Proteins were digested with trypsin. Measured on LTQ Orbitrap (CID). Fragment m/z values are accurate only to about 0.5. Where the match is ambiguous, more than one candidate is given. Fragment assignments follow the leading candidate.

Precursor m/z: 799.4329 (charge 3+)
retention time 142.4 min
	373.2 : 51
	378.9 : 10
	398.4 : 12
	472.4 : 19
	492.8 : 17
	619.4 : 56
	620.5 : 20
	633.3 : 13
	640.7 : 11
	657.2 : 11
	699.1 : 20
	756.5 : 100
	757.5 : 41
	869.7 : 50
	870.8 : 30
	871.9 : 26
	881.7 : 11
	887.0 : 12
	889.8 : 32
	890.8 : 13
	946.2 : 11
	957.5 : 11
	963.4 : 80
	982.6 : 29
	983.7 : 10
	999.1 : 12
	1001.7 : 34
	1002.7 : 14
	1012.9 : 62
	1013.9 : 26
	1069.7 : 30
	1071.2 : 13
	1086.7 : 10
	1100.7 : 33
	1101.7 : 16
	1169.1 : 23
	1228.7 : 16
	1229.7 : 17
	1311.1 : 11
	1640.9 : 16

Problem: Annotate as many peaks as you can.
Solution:
* 373.2 = y3 +PTR
* 472.4 = y4 +V
* 619.4 = y5 +F
* 756.5 = y6 +H
* 378.9 = y6 2+
* 869.7 = y7 +L
* 982.6 = y8 +L
* 1069.7 = y9 +S
* 1001.7 = b8
* 1100.7 = b9 +V
* 1228.7 = b10 +Q
* 1640.9 = b14
* 889.8 = b15 2+ +H
* 963.4 = b16 2+ +F
* 1012.9 = b17 2+ +V
* 620.5 = y5 isotope
* 757.5 = y6 isotope
* 983.7 = y8 isotope
* 1002.7 = b8 isotope
* 1101.7 = b9 isotope

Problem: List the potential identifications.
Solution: LREEEGTWVQVSLLHFVPTR - 99%

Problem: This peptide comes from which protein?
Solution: Myelin associated glycoprotein (MAG, A0AAA9TU91), residues 189 to 208.